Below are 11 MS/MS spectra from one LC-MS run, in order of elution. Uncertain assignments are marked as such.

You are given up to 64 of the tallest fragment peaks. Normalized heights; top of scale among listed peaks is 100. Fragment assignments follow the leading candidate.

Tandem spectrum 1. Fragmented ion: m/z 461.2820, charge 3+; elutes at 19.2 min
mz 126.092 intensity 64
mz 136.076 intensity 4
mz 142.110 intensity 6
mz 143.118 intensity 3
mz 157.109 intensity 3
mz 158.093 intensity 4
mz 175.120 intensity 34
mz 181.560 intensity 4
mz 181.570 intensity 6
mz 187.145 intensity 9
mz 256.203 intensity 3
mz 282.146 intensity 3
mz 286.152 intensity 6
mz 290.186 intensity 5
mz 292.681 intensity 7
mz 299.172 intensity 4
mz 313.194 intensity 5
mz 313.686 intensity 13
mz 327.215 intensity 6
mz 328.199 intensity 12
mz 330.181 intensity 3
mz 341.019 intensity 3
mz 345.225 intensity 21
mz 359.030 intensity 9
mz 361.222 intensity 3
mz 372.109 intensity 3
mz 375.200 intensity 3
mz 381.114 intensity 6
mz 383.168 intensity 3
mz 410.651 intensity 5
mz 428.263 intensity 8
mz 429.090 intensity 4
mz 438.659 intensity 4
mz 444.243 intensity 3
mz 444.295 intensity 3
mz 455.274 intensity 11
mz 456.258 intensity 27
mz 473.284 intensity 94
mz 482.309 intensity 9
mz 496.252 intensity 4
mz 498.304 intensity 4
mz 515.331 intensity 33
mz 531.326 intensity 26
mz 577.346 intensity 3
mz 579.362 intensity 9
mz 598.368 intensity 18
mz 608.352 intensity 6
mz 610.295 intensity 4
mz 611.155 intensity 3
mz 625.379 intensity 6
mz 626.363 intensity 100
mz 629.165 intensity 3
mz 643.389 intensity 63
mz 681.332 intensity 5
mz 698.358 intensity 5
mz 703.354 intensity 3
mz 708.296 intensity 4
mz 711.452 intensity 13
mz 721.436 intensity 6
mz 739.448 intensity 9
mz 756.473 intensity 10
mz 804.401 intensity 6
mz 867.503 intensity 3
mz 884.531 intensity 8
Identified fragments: y1 (175.120); y2 (345.225); y3 (444.295); y4 (515.331); y5 (643.389); y6 (756.473); b6 (626.363); b6^2 (313.686); b7 (739.448); b8 (867.503); y1-H2O (157.109); y1-NH3 (158.093); y2-H2O (327.215); y2-NH3 (328.199); y4-NH3 (498.304); y10-H2O^2 (598.368); b6-H2O (608.352); b7-H2O (721.436); b7-H2O^2 (361.222); a7 (711.452); precursor-H2O^3 (455.274); internal QAV (299.172); immonium K(ac)-NH3 (126.092); immonium K(ac) (143.118)
Top hit: APRISTIQAVK(ac)R
Reliability: 70%

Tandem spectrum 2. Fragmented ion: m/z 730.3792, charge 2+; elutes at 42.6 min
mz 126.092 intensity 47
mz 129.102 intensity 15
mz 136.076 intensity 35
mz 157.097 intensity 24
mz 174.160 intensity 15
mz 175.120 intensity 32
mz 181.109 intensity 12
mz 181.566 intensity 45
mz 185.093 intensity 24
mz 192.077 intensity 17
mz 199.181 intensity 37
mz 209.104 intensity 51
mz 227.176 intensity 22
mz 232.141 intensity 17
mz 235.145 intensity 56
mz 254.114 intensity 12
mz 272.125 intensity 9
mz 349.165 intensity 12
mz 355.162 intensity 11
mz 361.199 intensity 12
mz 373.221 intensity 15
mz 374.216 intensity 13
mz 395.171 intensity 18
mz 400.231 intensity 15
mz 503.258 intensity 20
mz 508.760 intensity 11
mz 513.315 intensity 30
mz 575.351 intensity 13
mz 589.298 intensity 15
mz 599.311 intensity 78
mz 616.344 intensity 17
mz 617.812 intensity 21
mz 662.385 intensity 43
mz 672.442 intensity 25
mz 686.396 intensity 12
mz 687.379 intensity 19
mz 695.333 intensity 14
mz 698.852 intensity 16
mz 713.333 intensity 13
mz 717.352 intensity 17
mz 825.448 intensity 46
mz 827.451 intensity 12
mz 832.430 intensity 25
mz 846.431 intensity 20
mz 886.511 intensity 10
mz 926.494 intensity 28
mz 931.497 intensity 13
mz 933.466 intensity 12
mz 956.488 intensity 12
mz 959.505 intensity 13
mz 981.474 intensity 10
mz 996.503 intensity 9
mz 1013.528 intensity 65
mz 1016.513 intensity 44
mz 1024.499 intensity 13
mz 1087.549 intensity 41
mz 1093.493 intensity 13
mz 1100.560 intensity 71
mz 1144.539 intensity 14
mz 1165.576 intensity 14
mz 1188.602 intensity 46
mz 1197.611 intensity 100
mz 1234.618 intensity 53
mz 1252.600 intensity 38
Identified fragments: y1 (175.120); y5 (575.351); y6 (662.385); y7 (825.448); y8 (926.494); y9 (1013.528); y10 (1100.560); y11 (1197.611); y11^2 (599.311); y9-NH3 (996.503); a2 (235.145); internal PSS-H2O (254.114); internal PSS (272.125); immonium Y (136.076)
Top hit: YVPSSTYSSVTLR
Reliability: 99%
Bond coverage: 8 of 12
Source protein: Spindle pole body component SPC98 (SPC98, P53540)

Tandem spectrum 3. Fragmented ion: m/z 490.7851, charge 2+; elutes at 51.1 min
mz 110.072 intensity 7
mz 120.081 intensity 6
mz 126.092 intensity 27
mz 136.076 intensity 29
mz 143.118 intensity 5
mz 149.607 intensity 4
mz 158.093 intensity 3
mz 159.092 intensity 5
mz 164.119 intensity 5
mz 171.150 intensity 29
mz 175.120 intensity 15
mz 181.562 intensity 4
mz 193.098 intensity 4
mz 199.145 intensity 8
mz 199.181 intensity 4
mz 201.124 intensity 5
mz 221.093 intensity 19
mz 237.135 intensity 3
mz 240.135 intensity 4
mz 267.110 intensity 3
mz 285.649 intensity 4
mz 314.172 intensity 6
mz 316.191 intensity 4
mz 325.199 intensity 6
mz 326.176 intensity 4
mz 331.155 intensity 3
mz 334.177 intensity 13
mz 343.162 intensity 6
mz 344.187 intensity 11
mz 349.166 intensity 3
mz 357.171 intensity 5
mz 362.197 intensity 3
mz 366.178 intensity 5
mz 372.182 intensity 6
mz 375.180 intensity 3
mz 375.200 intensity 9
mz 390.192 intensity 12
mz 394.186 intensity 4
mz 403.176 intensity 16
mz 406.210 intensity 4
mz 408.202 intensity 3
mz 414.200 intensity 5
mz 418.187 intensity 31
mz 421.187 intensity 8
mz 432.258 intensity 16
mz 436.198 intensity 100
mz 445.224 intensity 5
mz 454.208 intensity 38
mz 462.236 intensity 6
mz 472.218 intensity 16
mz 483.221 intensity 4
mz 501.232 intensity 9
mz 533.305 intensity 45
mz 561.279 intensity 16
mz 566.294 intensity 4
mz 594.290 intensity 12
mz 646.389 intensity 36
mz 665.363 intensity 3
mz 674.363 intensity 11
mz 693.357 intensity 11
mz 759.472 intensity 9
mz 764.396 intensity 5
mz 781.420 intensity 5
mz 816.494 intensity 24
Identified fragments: no ion series assigned
Top hit: no reliable match

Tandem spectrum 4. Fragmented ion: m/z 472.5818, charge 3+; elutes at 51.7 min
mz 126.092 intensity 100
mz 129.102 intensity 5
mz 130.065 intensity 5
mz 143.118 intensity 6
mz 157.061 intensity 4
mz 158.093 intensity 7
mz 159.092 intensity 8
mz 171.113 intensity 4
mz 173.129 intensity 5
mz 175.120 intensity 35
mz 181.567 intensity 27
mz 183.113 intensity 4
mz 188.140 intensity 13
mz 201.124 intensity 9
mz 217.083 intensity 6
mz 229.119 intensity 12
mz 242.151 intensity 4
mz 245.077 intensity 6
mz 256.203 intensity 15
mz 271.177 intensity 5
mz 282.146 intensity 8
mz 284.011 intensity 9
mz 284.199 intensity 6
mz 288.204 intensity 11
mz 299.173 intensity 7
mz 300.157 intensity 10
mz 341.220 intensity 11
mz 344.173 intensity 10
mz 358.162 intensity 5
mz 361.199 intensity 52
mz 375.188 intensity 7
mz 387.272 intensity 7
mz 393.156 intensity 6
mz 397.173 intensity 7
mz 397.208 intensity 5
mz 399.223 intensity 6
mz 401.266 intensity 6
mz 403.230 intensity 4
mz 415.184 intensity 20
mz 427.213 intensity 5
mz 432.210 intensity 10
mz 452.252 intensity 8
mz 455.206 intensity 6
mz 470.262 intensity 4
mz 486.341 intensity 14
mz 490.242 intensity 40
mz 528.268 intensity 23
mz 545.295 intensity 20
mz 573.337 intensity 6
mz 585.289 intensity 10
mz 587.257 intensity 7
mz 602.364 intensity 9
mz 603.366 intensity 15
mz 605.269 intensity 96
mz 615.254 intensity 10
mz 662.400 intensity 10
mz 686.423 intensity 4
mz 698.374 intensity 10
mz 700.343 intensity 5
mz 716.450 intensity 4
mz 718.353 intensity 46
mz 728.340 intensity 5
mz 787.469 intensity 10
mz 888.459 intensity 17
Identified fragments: no ion series assigned
Top hit: none found

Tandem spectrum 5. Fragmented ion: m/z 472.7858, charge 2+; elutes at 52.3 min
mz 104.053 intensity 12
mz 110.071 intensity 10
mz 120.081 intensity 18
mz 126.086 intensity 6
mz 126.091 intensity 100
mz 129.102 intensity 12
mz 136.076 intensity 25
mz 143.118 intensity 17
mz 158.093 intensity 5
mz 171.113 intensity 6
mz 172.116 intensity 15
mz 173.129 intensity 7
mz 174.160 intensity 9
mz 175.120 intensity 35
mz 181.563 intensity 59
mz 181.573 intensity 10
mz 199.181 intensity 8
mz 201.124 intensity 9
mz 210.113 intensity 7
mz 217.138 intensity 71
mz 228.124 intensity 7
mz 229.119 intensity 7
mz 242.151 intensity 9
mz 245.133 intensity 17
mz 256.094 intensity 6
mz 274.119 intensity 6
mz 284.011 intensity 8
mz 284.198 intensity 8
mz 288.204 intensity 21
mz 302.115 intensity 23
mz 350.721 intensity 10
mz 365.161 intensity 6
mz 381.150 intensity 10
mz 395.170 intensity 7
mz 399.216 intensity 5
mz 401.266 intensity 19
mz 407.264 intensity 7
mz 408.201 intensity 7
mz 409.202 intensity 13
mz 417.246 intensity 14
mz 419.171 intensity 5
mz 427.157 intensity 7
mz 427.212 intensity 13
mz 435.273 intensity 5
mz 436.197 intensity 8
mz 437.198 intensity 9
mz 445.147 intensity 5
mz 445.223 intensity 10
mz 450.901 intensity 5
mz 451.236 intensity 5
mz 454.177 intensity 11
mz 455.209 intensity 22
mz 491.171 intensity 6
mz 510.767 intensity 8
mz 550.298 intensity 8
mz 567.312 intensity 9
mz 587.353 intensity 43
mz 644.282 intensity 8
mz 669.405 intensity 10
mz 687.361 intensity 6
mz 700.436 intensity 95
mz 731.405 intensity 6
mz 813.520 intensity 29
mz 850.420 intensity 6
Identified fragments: y1 (175.120); y2 (288.204); y3 (417.246); y4 (587.353); y5 (700.436); y5^2 (350.721); y6 (813.520); y6^2 (407.264); b2 (245.133); y1-NH3 (158.093); a2 (217.138); immonium M (104.053); immonium K(ac)-NH3 (126.091); immonium K(ac) (143.118)
Top hit: MLLK(ac)ELR
Reliability: 95%
Bond coverage: 6 of 6
Source protein: Protein BNI1 (BNI1, P41832)

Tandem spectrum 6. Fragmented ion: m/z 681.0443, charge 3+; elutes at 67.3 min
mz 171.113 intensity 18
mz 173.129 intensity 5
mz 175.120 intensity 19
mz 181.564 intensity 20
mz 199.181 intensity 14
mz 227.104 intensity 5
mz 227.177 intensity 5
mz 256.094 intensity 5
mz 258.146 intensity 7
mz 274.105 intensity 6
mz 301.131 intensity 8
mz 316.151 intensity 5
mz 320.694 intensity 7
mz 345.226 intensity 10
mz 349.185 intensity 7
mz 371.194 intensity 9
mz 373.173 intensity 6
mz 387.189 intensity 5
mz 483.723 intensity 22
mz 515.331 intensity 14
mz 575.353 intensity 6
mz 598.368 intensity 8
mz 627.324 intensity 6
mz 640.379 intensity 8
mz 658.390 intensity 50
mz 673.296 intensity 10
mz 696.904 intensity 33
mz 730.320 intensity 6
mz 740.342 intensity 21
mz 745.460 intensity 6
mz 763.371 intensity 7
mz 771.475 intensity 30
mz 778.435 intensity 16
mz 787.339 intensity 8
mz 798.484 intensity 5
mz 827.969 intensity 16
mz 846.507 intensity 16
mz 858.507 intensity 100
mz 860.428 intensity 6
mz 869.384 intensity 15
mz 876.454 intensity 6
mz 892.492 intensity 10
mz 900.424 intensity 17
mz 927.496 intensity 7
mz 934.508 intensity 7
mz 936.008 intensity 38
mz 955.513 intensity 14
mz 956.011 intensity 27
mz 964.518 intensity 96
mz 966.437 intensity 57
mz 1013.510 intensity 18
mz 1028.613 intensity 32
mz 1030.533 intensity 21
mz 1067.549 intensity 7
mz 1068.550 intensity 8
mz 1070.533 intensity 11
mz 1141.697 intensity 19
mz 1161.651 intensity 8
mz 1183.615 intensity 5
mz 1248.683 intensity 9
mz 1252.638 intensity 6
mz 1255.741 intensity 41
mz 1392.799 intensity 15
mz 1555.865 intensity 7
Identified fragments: no ion series assigned
Top hit: unassigned

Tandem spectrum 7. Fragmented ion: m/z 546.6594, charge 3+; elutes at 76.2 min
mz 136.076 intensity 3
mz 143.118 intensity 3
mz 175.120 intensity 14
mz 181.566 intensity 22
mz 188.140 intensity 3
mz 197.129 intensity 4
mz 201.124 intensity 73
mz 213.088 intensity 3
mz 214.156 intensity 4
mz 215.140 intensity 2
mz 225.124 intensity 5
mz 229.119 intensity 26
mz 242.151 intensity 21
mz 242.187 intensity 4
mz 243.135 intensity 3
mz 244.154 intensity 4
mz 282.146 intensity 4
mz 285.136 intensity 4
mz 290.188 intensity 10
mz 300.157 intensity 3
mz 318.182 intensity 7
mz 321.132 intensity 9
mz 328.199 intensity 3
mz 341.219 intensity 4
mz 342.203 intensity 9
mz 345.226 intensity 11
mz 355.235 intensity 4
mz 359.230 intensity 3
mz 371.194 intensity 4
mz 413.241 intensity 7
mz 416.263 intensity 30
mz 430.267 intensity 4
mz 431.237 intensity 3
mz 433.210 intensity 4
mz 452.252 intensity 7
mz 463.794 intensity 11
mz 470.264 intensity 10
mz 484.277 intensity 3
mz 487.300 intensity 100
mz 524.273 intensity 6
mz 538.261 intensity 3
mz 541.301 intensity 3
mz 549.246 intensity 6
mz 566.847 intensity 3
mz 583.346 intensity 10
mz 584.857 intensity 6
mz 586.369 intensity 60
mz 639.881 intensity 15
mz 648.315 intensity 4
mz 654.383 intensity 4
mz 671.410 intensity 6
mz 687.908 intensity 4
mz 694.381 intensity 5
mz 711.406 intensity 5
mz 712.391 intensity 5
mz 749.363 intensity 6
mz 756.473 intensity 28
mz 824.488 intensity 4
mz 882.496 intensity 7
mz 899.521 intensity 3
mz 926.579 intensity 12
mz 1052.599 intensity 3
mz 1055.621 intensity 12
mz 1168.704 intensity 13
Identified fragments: no ion series assigned
Top hit: not identified

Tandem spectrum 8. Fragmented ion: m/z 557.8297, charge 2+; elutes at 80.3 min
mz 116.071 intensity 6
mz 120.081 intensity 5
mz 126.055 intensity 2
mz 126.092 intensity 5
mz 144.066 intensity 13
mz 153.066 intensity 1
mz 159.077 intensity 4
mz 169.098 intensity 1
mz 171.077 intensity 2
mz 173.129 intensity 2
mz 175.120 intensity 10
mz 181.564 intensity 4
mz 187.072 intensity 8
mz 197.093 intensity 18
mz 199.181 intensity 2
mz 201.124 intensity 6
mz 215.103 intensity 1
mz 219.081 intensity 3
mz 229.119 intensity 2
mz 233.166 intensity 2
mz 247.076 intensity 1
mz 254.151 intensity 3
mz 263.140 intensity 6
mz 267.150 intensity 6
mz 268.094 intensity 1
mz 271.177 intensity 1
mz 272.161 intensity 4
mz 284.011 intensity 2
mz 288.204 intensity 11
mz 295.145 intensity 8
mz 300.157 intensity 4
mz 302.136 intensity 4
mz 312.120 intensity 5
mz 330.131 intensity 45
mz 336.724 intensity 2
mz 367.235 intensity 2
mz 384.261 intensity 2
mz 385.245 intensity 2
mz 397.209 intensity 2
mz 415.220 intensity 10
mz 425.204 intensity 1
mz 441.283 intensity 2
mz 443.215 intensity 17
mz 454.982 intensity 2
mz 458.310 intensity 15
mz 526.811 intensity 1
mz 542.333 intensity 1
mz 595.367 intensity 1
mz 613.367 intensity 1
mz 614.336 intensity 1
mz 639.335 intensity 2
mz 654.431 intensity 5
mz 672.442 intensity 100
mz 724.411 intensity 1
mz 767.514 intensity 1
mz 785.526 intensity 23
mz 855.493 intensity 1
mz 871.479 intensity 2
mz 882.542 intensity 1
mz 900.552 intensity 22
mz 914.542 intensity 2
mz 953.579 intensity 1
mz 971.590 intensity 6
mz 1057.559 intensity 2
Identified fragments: no ion series assigned
Top hit: no peptide assigned

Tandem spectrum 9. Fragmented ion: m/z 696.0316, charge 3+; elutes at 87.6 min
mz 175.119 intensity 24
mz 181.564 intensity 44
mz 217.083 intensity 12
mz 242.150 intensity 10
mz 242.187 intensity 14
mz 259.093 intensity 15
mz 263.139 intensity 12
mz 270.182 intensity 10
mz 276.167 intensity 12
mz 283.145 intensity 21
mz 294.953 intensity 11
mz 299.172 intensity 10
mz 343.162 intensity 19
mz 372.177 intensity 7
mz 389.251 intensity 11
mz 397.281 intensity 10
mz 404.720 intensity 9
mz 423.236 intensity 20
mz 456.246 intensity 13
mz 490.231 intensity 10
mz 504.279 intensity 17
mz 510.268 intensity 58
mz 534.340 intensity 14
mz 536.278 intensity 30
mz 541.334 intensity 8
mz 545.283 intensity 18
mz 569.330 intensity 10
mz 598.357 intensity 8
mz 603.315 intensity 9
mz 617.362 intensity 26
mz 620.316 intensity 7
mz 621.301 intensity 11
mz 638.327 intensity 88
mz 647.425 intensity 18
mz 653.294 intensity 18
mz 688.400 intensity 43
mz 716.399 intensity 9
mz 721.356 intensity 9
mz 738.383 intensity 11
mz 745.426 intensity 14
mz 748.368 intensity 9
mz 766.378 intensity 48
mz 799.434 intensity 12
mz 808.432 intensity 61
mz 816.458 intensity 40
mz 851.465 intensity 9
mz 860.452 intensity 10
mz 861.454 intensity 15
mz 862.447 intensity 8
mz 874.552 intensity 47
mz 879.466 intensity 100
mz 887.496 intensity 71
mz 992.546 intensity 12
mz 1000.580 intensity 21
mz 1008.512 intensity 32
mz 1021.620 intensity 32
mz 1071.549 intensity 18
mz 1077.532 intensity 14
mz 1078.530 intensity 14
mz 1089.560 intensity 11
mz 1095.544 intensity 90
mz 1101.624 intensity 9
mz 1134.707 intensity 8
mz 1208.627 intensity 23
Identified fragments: no ion series assigned
Top hit: no confident match

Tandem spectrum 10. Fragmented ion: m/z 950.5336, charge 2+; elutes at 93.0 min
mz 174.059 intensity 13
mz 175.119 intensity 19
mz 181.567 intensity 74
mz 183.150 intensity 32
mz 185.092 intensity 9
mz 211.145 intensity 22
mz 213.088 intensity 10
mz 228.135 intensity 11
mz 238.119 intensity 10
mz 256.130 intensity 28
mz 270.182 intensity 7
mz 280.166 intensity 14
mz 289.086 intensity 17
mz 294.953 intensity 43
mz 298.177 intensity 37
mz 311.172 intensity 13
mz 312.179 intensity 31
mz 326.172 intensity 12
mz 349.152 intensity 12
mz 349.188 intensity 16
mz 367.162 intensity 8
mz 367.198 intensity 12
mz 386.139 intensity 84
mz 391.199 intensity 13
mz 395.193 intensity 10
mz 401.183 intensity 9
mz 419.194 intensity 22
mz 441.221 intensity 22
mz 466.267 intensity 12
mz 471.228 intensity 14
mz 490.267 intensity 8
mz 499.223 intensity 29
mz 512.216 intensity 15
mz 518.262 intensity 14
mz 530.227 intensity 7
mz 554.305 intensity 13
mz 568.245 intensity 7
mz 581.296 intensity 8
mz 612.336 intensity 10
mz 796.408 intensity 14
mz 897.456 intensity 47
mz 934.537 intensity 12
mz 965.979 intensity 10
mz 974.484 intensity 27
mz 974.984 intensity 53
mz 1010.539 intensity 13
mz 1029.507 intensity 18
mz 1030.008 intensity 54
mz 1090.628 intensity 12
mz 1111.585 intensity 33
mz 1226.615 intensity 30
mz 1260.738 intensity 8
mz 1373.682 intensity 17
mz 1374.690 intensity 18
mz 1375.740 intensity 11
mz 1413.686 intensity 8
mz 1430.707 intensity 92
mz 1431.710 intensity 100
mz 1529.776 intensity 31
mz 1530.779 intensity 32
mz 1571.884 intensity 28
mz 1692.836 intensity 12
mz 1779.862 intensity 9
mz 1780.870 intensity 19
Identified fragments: no ion series assigned
Top hit: unknown

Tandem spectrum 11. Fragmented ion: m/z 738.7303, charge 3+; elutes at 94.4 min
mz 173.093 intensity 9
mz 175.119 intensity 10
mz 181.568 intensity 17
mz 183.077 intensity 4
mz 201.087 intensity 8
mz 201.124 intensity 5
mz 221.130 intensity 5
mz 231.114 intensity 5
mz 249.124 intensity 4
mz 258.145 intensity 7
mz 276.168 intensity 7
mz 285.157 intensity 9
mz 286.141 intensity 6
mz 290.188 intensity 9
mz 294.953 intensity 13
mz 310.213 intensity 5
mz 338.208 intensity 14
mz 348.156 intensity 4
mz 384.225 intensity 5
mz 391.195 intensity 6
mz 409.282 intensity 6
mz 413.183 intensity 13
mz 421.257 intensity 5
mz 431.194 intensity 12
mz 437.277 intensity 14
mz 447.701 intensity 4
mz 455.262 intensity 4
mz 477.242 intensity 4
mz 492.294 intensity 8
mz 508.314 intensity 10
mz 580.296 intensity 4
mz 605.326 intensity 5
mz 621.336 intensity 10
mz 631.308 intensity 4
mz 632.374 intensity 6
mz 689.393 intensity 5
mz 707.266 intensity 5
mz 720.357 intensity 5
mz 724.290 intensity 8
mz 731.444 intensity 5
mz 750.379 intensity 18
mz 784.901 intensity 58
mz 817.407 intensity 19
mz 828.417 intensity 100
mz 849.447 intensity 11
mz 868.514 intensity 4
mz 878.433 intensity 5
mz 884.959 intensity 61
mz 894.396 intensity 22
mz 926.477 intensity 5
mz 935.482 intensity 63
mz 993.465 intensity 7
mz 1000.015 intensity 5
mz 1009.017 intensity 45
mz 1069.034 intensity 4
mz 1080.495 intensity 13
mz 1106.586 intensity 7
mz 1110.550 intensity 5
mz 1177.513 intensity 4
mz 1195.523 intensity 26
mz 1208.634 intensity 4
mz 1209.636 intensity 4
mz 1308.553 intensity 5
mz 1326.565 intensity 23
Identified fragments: no ion series assigned
Top hit: unidentified

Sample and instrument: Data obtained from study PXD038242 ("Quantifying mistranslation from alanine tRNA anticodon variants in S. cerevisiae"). Sample organism: Saccharomyces cerevisiae. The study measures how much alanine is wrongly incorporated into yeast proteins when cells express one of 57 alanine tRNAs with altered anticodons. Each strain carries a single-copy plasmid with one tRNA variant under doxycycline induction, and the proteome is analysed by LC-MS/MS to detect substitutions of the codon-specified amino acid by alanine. The sample: material: cells; medium: medium lacking leucine and uracil. Digestion protease: trypsin. Spectra were acquired by HCD fragmentation; the instrument was Orbitrap Eclipse.